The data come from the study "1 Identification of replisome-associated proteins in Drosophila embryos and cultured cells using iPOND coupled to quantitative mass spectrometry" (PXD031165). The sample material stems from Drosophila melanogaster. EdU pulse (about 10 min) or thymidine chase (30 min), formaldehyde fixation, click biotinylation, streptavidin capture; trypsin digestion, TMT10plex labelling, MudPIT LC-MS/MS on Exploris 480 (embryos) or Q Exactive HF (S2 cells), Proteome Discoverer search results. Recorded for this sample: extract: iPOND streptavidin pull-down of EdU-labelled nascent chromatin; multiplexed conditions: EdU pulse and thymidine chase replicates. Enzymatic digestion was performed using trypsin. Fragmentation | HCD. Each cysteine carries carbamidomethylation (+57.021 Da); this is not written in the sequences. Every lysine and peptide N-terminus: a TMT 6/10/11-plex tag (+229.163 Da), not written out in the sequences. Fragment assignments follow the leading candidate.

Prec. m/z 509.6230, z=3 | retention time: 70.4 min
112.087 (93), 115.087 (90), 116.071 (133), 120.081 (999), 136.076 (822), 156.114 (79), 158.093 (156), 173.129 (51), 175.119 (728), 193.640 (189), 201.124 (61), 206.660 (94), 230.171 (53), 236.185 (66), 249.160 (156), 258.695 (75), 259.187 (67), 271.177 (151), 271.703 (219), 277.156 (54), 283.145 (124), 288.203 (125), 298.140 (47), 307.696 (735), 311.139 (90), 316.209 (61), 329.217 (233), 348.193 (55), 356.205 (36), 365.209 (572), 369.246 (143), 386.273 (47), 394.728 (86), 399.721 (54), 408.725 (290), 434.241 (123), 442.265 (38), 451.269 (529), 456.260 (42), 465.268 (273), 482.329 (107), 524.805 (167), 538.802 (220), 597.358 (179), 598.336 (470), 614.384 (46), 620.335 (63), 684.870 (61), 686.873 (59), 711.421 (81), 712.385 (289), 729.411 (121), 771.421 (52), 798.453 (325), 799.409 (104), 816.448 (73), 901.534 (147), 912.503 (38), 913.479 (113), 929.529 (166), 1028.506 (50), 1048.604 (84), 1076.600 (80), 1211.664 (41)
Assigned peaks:
| m/z | ion |
|---|---|
| 175.119 | y1 |
| 288.203 | y2 |
| 451.269 | y3 |
| 598.336 | y4 |
| 711.421 | y5 |
| 798.453 | y6 |
| 913.479 | y7 |
| 1028.506 | y8 |
| 386.273 | b1 |
| 193.640 | b1^2+ |
| 614.384 | b3 |
| 307.696 | b3^2+ |
| 729.411 | b4 |
| 365.209 | b4^2+ |
| 816.448 | b5 |
| 408.725 | b5^2+ |
| 929.529 | b6 |
| 465.268 | b6^2+ |
| 1076.600 | b7 |
| 538.802 | b7^2+ |
| 620.335 | b8^2+ |
| 158.093 | y1-NH3 |
| 271.177 | y2-NH3 |
| 434.241 | y3-NH3 |
| 482.329 | b2-NH3 |
| 597.358 | b3-NH3 |
| 712.385 | b4-NH3 |
| 356.205 | b4-H2O^2+ |
| 399.721 | b5-H2O^2+ |
| 912.503 | b6-NH3 |
| 456.260 | b6-H2O^2+ |
| 901.534 | a6 |
| 1048.604 | a7 |
| 173.129 | internal SL-CO |
| 201.124 | internal SL |
| 249.160 | internal YL-CO |
| 277.156 | internal YL |
| 283.145 | internal FY-CO |
| 311.139 | internal FY |
| 348.193 | internal SLF |
| 112.087 | imm R-NH3 |
| 120.081 | imm F |
| 136.076 | imm Y |
| 230.171 | intact tag |
Shortlist:
#1 RLDDSLFYLR | 99%
PTMs: only the fixed ones
Calculated monoisotopic mass: 1525.8456 Da
Error: +1.0 ppm
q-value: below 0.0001
Observed mass: 1525.847 Da